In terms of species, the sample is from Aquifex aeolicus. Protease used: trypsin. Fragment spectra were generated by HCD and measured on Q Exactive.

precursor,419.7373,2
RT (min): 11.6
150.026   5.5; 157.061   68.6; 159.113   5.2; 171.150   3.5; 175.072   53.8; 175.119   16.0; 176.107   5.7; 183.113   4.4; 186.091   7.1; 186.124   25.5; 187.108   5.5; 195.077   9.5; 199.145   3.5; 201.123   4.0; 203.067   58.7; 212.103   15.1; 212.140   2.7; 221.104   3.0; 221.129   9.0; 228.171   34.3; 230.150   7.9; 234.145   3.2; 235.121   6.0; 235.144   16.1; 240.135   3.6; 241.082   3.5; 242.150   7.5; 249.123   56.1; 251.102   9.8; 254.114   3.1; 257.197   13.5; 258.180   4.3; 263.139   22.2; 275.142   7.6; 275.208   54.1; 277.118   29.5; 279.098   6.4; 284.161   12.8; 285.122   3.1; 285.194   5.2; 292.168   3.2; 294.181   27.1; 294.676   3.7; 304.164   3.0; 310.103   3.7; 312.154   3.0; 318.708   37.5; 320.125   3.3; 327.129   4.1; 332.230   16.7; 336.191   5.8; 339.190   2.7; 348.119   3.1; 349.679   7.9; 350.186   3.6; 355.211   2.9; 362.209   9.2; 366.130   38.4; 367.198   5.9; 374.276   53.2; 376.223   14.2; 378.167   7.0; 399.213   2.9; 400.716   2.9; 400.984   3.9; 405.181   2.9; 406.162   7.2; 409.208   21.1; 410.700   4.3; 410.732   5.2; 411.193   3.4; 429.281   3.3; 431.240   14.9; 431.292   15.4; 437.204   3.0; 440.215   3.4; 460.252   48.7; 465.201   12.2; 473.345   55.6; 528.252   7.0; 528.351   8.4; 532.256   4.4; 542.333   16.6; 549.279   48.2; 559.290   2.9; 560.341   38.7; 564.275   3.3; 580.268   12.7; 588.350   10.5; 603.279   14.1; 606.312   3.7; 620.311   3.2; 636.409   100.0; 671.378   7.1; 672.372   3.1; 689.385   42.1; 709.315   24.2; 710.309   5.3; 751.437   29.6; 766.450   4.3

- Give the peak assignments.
  275.208: y2 +KK, 374.276: y3 +V, 473.345: y4 +V, 636.409: y5 +Y, 318.708: y5(2+), 751.437: y6 +D, 376.223: y6(2+), 203.067: b2 +SD, 366.130: b3 +Y, 465.201: b4 +V, 257.197: y2-18, 258.180: y2-17, 348.119: b3-18, 175.072: a2, 437.204: a4, 410.732: precursor-18(2+), 362.209: int. YVV, 378.167: int. DYV

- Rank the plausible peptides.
  SDYVVKK
How sure: confident
Other possibilities: -

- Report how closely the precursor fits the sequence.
  theoretical_mz=419.7371; error=+0.5 ppm.

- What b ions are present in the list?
  b2, b3 and b4.